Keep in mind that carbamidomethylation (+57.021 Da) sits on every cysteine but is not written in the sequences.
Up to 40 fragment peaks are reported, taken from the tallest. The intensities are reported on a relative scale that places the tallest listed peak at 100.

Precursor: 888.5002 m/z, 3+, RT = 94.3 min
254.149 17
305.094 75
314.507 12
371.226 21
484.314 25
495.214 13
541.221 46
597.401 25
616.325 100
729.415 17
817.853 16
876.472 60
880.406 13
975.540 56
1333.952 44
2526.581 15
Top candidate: ASLVLIPNDVDPIELVVFLPALCR
Estimated probability: 90%
Formula: C123H203N29O34S | Monoisotopic mass: 2662.4768 Da | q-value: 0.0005 | Organism: Sordaria macrospora | Measured neutral mass: 2662.479 Da
Fragment assignments: 254.149 = b3-H2O, 371.226 = b4, 484.314 = b5, 597.401 = b6, 616.325 = y5, 729.415 = y6, 876.472 = y7, 975.540 = y8

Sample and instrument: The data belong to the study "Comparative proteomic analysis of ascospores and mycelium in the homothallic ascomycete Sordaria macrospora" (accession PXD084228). The biological source of the sample is Sordaria macrospora. Sample details: genotype: wild type; medium: SWG medium. Proteins were cut into peptides with trypsin. Instrument: Q Exactive HF; fragmentation: HCD.